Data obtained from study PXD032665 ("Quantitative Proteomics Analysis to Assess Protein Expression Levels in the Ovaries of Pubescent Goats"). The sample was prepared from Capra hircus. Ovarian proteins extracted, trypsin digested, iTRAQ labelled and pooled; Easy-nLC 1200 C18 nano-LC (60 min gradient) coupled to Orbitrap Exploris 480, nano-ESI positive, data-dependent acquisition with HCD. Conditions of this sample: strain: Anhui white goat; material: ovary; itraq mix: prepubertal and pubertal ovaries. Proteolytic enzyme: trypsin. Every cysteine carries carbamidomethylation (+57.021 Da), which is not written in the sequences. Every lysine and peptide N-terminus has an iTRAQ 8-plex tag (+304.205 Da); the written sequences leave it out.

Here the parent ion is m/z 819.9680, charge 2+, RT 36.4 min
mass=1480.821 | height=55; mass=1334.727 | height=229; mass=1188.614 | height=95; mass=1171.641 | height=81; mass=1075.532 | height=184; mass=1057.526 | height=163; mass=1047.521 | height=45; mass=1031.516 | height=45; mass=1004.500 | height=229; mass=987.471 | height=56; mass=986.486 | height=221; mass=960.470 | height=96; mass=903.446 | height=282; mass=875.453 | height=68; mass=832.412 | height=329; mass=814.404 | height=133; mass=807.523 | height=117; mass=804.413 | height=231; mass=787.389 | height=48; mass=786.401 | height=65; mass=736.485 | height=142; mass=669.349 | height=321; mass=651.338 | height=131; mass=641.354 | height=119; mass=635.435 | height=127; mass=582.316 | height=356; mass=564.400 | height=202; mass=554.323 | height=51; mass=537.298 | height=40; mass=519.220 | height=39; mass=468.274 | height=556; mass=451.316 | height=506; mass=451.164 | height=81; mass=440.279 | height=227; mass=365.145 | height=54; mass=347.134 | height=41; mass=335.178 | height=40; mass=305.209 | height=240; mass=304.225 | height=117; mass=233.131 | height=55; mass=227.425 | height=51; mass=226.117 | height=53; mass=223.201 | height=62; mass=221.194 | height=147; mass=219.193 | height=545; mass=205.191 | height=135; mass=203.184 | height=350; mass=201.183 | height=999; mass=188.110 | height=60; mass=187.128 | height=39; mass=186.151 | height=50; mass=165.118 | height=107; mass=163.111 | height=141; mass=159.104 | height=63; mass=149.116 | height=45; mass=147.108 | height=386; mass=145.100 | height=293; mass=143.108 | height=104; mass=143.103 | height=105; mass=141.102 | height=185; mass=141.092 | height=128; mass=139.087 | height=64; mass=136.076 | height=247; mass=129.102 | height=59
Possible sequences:
* YNSYATALK: secure, 99%
Mods: only the fixed ones
Formula: C61[13C]14H119N17[15N]2O21
Calculated mass: 1637.9238 Da
Mass error: -1.5 ppm
Cleavages seen: 8 of 8
Residues whose order the peaks leave open: none
Annotation: 136.076: imm. Y, 305.209: cleaved tag, 347.134: int. NSY-H2O, 365.145: int. NSY, 440.279: a1, 451.316: y1, 468.274: b1, 554.323: a2, 564.400: y2, 582.316: b2, 635.435: y3, 641.354: a3, 651.338: b3-H2O, 669.349: b3, 736.485: y4, 804.413: a4, 807.523: y5, 814.404: b4-H2O, 832.412: b4, 875.453: a5, 903.446: b5, 986.486: b6-H2O, 987.471: b6-NH3, 1004.500: b6, 1057.526: b7-H2O, 1075.532: b7, 1188.614: b8